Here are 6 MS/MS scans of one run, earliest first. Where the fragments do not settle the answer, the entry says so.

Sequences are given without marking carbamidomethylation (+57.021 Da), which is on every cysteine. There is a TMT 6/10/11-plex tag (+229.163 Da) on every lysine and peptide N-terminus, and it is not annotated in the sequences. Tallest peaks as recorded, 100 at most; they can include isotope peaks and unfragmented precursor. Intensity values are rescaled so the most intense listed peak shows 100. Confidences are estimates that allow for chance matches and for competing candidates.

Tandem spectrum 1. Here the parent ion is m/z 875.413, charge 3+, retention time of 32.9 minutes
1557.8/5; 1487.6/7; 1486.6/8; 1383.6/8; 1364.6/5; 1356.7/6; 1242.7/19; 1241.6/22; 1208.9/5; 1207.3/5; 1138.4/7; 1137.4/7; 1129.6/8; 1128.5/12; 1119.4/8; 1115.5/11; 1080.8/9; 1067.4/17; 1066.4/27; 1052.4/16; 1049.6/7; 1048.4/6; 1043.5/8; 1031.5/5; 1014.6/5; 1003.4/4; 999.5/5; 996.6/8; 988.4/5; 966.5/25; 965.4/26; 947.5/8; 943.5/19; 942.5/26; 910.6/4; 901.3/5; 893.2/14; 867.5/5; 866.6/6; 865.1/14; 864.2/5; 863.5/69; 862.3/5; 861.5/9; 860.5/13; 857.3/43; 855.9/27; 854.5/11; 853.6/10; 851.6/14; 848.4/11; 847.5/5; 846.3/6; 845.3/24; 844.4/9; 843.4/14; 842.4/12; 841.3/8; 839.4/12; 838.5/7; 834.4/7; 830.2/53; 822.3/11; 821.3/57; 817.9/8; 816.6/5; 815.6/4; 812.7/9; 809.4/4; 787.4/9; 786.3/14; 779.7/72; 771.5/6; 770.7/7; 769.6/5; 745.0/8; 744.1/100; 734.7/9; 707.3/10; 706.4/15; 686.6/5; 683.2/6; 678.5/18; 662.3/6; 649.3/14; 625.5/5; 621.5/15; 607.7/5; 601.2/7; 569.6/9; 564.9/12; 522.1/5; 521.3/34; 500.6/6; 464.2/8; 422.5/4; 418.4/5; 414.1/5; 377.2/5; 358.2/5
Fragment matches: 377.2: y3 +TTR; 464.2: y4 +S; 521.3: y5 +G; 649.3: y6 +Q; 706.4: y7 +G; 821.3: y8 +N[Deamidated]; 965.4: y10 +SG; 1066.4: y11 +T; 1137.4: y12 +A; 569.6: y12(2+); 812.7: y16(2+); 841.3: y17(2+) +G; 358.2: b1 +Q; 786.3: b5; 843.4: b6 +G; 942.5: b7 +V; 999.5: b8 +G; 1128.5: b9 +E; 564.9: b9(2+); 1241.6: b10 +I; 1486.6: b12 +NM; 744.1: b12(2+); 1557.8: b13 +A; 779.7: b13(2+); 830.2: b14(2+) +T; 1052.4: b19(2+); 1080.8: b20(2+) +G; 947.5: y10-18; 1048.4: y11-18; 1364.6: y14-18; 522.1: y5 iso1; 787.4: b5 iso1; 822.3: y8 iso1; 844.4: b6 iso1; 943.5: b7 iso1; 1067.4: y11 iso1; 1129.6: b9 iso1; 1138.4: y12 iso1; 1242.7: b10 iso1; 1487.6: b12 iso1
Candidates, best first:
1. QNEGQGVGEINMATSGN[Deamidated]GQGSTTR at M+1 - very likely, 90%
Modified residues: deamidation on N17; Monoisotopic mass: 2622.2143 Da; Intensity explained: 55%

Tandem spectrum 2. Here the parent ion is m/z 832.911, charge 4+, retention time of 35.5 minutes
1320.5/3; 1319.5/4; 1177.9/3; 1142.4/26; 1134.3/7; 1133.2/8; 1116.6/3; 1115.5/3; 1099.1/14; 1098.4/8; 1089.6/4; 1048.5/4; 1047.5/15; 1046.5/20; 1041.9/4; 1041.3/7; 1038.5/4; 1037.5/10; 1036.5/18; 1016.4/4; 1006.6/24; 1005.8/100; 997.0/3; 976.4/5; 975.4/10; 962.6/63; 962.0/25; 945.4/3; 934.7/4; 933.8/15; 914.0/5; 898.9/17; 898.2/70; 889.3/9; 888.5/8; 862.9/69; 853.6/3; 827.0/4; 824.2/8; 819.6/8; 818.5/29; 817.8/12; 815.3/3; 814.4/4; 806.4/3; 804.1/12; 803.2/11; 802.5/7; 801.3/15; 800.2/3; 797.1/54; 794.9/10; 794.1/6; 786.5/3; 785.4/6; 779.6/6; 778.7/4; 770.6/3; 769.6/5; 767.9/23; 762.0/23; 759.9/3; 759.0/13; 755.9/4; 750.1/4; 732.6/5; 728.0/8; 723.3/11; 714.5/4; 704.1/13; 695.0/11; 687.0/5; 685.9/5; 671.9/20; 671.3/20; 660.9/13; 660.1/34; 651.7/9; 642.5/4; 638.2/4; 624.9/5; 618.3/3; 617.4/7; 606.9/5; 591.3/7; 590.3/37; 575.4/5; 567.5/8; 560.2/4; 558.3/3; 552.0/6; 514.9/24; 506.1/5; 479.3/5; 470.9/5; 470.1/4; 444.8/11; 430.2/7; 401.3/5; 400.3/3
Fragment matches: 400.3: y3 +PQR; 638.2: y5 +TH; 1036.5: y9; 728.0: y13(2+); 827.0: y15(2+) +PT; 862.9: y16(2+) +A; 898.2: y17(2+) +A; 933.8: y18(2+) +A; 962.0: y19(2+) +G; 1005.8: y20(2+) +S; 1142.4: y23(2+) +SN[Deamidated]A; 762.0: y23(3+); 430.2: b2 +EA; 590.3: b3 +C; 801.3: b5 +PN; 888.5: b6 +S; 975.4: b7 +S; 1046.5: b8 +A; 1319.5: b11 +SN[Deamidated]A; 803.2: b15(2+); 1133.2: y23-18(2+) or b9; 591.3: b3 iso1; 802.5: b5 iso1; 976.4: b7 iso1; 1037.5: y9 iso1; 1047.5: b8 iso1; 1320.5: b11 iso1
Candidates, best first:
1. EACPNSSASN[Deamidated]ASGAAAPTLPAHPSTLTHPQR - likely, 70%
2. EACPN[Deamidated]SSASNASGAAAPTLPAHPSTLTHPQR - long shot, 20%

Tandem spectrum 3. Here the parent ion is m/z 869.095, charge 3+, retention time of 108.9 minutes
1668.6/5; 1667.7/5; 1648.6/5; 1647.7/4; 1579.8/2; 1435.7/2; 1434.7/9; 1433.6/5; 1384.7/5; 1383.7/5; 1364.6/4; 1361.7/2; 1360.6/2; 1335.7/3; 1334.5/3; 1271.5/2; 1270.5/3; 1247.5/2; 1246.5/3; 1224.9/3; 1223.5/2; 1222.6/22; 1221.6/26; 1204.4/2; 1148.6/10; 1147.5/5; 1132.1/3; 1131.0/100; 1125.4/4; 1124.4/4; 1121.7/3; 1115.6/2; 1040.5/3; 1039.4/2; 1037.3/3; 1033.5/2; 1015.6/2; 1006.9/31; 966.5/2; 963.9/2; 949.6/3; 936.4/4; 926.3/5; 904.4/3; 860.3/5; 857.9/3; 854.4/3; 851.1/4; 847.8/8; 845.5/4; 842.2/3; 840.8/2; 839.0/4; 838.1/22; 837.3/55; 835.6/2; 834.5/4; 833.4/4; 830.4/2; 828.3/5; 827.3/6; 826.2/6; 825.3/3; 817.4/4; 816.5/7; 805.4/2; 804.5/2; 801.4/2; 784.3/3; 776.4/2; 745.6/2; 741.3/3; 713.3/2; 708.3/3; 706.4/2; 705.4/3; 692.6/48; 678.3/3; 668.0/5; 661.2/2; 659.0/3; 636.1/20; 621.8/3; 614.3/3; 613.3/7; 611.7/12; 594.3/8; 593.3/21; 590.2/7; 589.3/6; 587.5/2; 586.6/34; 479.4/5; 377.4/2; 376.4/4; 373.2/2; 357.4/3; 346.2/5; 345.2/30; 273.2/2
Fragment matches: 593.3: y5; 708.3: y6 +D; 837.3: y7 +E; 936.4: y8 +V; 1037.3: y9 +T; 1124.4: y10 +S; 1221.6: y11 +P; 611.7: y11(2+); 1334.5: y12 +L; 668.0: y12(2+); 1433.6: y13 +V; 1647.7: y15 +VD; 1131.0: y20(2+); 345.2: b1 +D; 713.3: b4 +PRD; 586.6: b8(2+); 1270.5: b9 +V; 636.1: b9(2+); 1383.7: b10 +L; 692.6: b10(2+); 1006.9: b16(2+); 825.3: b5-17; 1039.4: b7-17; 594.3: y5 iso1; 838.1: y7 iso1; 1125.4: y10 iso1; 1222.6: y11 iso1; 1271.5: b9 iso1; 1384.7: b10 iso1
Candidates, best first:
1. DPRDEDVDVLPSTVEDSPFSR at M+1 - near certain, 99%
Modified residues: only the fixed ones; Monoisotopic mass: 2603.2554 Da; Intensity explained: 66%

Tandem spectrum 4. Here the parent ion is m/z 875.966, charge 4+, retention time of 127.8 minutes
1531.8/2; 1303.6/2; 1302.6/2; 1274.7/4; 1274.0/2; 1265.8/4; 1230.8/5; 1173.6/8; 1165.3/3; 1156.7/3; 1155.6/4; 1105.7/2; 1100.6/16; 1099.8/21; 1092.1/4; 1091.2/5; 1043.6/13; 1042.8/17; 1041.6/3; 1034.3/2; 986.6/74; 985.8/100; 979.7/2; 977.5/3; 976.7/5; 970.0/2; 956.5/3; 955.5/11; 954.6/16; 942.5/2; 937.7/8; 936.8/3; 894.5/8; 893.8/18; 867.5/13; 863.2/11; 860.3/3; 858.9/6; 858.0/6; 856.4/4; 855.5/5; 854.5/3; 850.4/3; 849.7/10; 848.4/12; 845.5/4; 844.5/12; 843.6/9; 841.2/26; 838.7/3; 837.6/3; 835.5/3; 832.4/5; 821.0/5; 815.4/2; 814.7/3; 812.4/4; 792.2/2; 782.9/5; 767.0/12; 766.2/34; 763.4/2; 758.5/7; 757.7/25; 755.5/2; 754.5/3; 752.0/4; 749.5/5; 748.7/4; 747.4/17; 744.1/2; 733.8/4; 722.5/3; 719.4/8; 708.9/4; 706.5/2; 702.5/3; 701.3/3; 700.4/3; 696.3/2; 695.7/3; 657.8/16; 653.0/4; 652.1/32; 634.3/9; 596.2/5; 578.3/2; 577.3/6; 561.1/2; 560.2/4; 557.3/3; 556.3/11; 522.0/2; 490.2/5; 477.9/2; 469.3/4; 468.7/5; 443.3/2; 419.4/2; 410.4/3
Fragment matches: 490.2: y2 +NK; 577.3: y3 +S; 706.5: y4 +E; 843.6: y5 +H; 893.8: y15(2+); 985.8: y17(2+) +PS; 657.8: y17(3+); 1173.6: y20(2+) +FNN[Deamidated]; 1230.8: y21(2+) +N; 443.3: b2 +VN; 556.3: b3 +L; 754.5: b5 +PT; 855.5: b6 +T; 954.6: b7 +V; 1041.6: b8 +S; 1155.6: b9 +N; 1531.8: b12 +FNN[Deamidated]; 652.1: y10(2+) or b10(2+); 1099.8: y19(2+) or b19(2+); 557.3: b3 iso1; 578.3: y3 iso1; 755.5: b5 iso1; 955.5: b7 iso1; 1156.7: b9 iso1
Candidates, best first:
1. VNLPTTVSNFNN[Deamidated]PSPSVVTATTSVHESNK - toss-up, 40%
2. VNLPTTVSNFNNPSPSVVTATTSVHESNK at M+1 - toss-up, 40%
3. VNLPTTVSNFN[Deamidated]NPSPSVVTATTSVHESNK - long shot, 5%

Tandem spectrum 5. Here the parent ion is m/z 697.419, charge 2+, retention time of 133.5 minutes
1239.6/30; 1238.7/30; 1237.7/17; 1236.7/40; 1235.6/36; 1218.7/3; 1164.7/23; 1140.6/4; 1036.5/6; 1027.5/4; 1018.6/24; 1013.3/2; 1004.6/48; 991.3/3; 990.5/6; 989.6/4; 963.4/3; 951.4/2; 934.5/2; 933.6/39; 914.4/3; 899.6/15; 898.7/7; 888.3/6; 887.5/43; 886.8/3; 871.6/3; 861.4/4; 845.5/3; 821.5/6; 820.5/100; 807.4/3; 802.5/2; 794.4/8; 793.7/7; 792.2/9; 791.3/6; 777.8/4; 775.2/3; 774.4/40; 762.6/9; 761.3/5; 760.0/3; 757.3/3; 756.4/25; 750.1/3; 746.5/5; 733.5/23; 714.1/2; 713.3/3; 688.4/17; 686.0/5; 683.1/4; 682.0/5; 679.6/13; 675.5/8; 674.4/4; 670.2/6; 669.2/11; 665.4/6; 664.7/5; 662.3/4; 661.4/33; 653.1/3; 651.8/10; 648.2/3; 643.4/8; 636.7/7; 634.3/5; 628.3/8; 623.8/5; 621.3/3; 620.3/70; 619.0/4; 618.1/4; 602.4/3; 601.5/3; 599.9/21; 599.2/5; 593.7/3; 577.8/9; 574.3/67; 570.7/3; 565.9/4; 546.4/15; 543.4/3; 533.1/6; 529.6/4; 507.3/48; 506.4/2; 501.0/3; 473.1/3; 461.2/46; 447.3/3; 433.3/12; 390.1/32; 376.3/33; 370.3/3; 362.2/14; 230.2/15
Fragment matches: 376.3: y1 +K; 507.3: y2 +M; 620.3: y3 +L; 733.5: y4 +I; 820.5: y5 +S; 933.6: y6 +I; 1004.6: y7 +A; 390.1: b1 +C; 461.2: b2 +A; 574.3: b3 +I; 661.4: b4 +S; 774.4: b5 +I; 887.5: b6 +L; 1018.6: b7 +M; 802.5: y5-18; 643.4: b4-18; 756.4: b5-18; 362.2: a1; 433.3: a2; 546.4: a3; 746.5: a5; 990.5: a7; 688.4: p-18(2+); 621.3: y3 iso1; 662.3: b4 iso1; 757.3: b5-18 iso1; 775.2: b5 iso1; 821.5: y5 iso1; 888.3: b6 iso1; 934.5: y6 iso1
Candidates, best first:
1. CAISILMK - near certain, 99%
Modified residues: only the fixed ones; Monoisotopic mass: 1392.8239 Da; Intensity explained: 60%; Specificity: one end was not made by the enzyme

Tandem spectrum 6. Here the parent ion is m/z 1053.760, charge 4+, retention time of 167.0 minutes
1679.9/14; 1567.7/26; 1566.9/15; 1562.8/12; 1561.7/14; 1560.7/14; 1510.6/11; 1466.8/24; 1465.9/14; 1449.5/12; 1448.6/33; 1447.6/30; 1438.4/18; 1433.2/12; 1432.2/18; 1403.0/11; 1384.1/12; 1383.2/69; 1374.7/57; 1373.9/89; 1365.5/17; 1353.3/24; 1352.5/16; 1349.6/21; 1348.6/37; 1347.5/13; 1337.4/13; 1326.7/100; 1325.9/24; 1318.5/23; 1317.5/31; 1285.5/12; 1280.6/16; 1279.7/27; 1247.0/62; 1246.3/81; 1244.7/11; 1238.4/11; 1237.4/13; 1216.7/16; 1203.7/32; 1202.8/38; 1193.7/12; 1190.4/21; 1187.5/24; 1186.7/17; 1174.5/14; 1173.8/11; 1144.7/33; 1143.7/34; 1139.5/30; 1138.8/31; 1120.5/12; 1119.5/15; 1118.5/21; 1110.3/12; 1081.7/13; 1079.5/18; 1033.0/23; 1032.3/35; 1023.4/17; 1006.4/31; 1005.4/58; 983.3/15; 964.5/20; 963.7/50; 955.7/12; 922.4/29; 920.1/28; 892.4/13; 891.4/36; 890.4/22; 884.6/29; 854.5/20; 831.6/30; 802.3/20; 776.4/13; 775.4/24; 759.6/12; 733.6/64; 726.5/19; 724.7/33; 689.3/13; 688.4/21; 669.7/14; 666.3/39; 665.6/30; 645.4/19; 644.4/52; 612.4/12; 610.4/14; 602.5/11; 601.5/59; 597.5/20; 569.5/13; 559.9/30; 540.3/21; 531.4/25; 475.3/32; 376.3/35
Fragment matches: 376.3: y1 +K; 475.3: y2 +V; 612.4: y3 +H; 726.5: y4 +N; 854.5: y5 +Q; 1079.5: y8 +PGA; 540.3: y8(2+); 1193.7: y10 +GG; 597.5: y10(2+); 891.4: y18(2+); 920.1: y19(2+) +G; 963.7: y20(2+) +S; 1032.3: y21(2+) +H; 1081.7: y22(2+) +V; 1110.3: y23(2+) +G; 1138.8: y24(2+) +G; 759.6: y24(3+); 1174.5: y25(2+) +A; 1202.8: y26(2+) +G; 802.3: y26(3+); 884.6: y28(3+) +CS; 922.4: y29(3+) +L; 1432.2: y30(2+) +V; 531.4: b3 +ETA; 644.4: b4 +I; 775.4: b5 +M; 890.4: b6 +D; 1005.4: b7 +D; 1118.5: b8 +L; 1348.6: b10 +TE; 1447.6: b11 +V; 1143.7: b20(2+); 1187.5: b21(2+) +S; 1373.9: b26(2+); 1566.9: b32(2+); 1246.3: y27(2+) or b38(3+); 645.4: b4 iso1; 776.4: b5 iso1; 1006.4: b7 iso1; 1119.5: b8 iso1; 1349.6: b10 iso1
Candidates, best first:
1. ETAIMDDLTEVLCSGAGGVHSGGSGDGAGSGGPGAQNHVK at M+1 - near certain, 99%
Modified residues: only the fixed ones; Monoisotopic mass: 4210.0061 Da; Intensity explained: 45%

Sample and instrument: Species of origin: Homo sapiens. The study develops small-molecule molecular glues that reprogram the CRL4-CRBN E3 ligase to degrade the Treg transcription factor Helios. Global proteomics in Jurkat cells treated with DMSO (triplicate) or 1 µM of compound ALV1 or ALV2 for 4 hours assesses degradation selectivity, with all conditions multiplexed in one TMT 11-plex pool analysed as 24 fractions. Sample conditions: run type: fraction series; strain: Jurkat; material: cells; health: T-cell acute lymphoblastic leukemia cell line; time: 4 hours; tmt channels: vehicle (DMSO) x3, ALV1 1 µM, ALV2 1 µM; fraction: 4. Proteins were digested with trypsin. Setup: Orbitrap Fusion Lumos, CID. Low-resolution MS/MS; allow 0.5 m/z on fragment masses.